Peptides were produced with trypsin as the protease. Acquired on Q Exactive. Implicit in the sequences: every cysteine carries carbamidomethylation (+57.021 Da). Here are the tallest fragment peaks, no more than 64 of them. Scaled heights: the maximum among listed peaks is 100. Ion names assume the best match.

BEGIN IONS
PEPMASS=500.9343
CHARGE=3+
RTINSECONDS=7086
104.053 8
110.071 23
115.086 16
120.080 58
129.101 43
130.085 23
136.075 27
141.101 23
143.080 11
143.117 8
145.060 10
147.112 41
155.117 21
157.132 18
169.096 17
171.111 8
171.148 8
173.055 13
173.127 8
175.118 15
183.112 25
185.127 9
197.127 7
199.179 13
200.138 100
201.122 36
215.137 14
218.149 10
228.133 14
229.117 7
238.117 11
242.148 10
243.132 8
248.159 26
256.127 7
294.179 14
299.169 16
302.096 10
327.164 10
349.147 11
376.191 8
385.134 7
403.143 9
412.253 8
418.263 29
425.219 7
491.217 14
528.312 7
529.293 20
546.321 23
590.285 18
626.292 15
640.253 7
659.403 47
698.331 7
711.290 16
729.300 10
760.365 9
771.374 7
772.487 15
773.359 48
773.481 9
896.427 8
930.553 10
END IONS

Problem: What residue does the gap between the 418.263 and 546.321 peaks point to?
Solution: gap=128.058; residue=glutamine (Q); residue mass=128.059

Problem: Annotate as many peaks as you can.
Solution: 147.112 y1, 248.159 y2, 418.263 y4, 546.321 y5, 659.403 y6, 772.487 y7, 930.553 y9, 173.055 b2, 302.096 b3, 403.143 b4, 729.300 b8, 129.101 y1-18, 130.085 y1-17, 201.122 y4-17(2+), 528.312 y5-18, 529.293 y5-17, 385.134 b4-18, 640.253 b7-18, 711.290 b8-18, 145.060 a2, 238.117 internal PAS-18, 256.127 internal PAS, 299.169 internal IQG, 327.164 internal PASA, 412.253 internal IIQG

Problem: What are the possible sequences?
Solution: DGETPASAIIQGITK
Certainty: 99%

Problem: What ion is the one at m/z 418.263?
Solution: The peak at m/z 418.263 is assigned to y4, which represents the last 4 residues (GITK), charge 1+.

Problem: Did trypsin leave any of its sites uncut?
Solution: Zero.

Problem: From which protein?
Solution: E1 ubiquitin-activating enzyme (uba7, A0A671XK77), residues 166 to 180.